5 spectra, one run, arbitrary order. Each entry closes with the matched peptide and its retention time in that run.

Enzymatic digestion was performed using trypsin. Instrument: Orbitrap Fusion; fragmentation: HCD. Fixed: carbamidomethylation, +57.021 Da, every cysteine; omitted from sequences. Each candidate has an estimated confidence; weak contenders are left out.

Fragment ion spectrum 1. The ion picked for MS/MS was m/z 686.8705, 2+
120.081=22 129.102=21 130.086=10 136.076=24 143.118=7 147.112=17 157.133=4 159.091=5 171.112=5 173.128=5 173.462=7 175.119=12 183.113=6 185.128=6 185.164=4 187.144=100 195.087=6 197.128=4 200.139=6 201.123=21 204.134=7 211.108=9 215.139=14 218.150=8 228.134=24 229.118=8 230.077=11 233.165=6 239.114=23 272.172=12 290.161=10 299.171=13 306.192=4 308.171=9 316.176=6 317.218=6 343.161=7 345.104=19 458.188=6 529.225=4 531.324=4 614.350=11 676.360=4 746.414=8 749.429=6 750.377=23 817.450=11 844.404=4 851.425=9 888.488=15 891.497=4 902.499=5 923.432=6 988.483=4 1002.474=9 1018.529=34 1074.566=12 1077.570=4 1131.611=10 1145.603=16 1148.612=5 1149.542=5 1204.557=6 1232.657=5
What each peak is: [(175.119, "y1"), (531.324, "y5"), (746.414, "y7"), (817.450, "y8"), (888.488, "y9"), (1074.566, "y10"), (1145.603, "y11"), (228.134, "b2"), (299.171, "b3"), (211.108, "b2-NH3"), (200.139, "a2"), (159.091, "immonium W")]
Proposed peptide: VQAWAASQLAATR
Probability correct: 0.99
Likely interfering peptide: TIDNDLALTDHTPGYGSAAK/3 at m/z 687.34, with y1 147.112, b2 215.139, y2 218.150, y8 750.377, y9 851.425, y10 988.483, y12 1204.557
RT (min): 37.0

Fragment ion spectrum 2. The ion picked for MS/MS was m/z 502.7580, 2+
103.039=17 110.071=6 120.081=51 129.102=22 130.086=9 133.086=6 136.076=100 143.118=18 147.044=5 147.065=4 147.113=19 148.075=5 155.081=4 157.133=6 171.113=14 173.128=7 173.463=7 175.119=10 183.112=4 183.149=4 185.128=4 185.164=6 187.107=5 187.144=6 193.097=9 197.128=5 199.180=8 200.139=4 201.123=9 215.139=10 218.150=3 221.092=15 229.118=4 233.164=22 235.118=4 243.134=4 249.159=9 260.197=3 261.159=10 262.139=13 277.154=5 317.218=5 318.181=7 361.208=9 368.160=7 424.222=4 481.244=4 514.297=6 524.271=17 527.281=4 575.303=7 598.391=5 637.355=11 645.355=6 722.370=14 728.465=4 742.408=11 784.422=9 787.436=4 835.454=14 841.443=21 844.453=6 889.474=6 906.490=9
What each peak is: [(147.113, "y1"), (262.139, "y2"), (361.208, "y3"), (524.271, "y4"), (637.355, "y5"), (784.422, "y6"), (841.443, "y7"), (221.092, "b2"), (368.160, "b3"), (481.244, "b4"), (129.102, "y1-H2O"), (130.086, "y1-NH3"), (193.097, "a2"), (233.164, "internal FI-CO"), (249.159, "internal IY-CO"), (261.159, "internal FI"), (277.154, "internal IY"), (318.181, "internal GFI"), (424.222, "internal FIY"), (120.081, "immonium F"), (136.076, "immonium Y")]
Proposed peptide: YGFIYVDK
Probability correct: 0.99
RT (min): 40.0

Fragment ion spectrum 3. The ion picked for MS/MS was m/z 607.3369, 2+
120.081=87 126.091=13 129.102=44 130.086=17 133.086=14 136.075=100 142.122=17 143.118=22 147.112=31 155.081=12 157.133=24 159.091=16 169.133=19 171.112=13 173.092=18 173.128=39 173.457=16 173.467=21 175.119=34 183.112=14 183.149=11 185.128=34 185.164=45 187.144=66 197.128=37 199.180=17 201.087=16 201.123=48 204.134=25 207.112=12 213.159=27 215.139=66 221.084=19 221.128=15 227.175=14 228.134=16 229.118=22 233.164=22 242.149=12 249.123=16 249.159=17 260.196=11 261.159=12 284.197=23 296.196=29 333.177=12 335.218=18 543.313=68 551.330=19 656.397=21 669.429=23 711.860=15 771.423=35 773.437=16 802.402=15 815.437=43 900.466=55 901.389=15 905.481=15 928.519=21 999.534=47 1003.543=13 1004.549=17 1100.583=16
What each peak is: [(147.112, "y1"), (204.134, "y2"), (333.177, "y3"), (543.313, "y5"), (656.397, "y6"), (771.423, "y7"), (900.466, "y8"), (999.534, "y9"), (1100.583, "y10"), (215.139, "b2"), (129.102, "y1-H2O"), (130.086, "y1-NH3"), (197.128, "b2-H2O"), (296.196, "b3-H2O"), (187.144, "a2")]
Proposed peptide: LTVEDLPLEGK
Probability correct: 0.99
RT (min): 47.6

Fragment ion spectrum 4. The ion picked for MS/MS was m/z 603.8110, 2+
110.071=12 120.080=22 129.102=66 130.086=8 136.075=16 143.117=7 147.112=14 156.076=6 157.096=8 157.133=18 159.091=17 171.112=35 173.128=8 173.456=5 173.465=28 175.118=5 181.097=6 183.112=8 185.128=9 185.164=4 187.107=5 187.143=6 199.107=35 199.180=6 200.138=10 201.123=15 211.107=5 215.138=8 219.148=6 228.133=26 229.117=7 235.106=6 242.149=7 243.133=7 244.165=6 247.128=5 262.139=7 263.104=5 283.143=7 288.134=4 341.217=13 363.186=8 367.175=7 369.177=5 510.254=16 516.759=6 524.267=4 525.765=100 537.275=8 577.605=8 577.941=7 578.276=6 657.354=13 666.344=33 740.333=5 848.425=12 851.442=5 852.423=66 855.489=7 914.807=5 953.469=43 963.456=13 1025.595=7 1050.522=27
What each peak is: [(147.112, "y1"), (262.139, "y2"), (363.186, "y3"), (510.254, "y4"), (666.344, "y6"), (852.423, "y7"), (953.469, "y8"), (1050.522, "y9"), (525.765, "y9^2"), (157.096, "b2"), (130.086, "y1-NH3"), (516.759, "y9-H2O^2"), (129.102, "a2"), (171.112, "internal PT-CO"), (181.097, "internal PT-H2O"), (199.107, "internal PT"), (288.134, "internal TW"), (120.080, "immonium F"), (159.091, "immonium W")]
Proposed peptide: GVPTWGVFTDK
Probability correct: 0.99
RT (min): 52.4

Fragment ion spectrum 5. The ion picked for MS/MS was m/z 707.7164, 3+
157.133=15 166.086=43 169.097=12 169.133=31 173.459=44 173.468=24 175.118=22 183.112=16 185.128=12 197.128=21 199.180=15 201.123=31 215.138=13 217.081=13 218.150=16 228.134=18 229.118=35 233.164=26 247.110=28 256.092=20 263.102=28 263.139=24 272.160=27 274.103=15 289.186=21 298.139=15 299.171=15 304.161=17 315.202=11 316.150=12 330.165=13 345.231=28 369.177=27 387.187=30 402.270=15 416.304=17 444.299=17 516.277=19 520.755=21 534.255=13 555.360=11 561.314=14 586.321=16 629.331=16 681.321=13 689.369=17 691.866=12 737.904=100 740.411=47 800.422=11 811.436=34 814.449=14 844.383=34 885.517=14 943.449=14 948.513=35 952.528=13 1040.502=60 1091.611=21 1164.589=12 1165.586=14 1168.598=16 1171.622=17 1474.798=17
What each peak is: [(218.150, "y2"), (289.186, "y3"), (402.270, "y4"), (1091.611, "y11"), (1474.798, "y15"), (737.904, "y15^2"), (811.436, "y16^2"), (229.118, "b2"), (316.150, "b3"), (387.187, "b4"), (272.160, "y3-NH3"), (298.139, "b3-H2O"), (369.177, "b4-H2O"), (629.331, "b6-H2O"), (201.123, "a2"), (256.092, "internal DSA-H2O"), (274.103, "internal DSA")]
Proposed peptide: IDSALFPGTQGGPLEHVIAAK
Probability correct: 0.99
RT (min): 62.6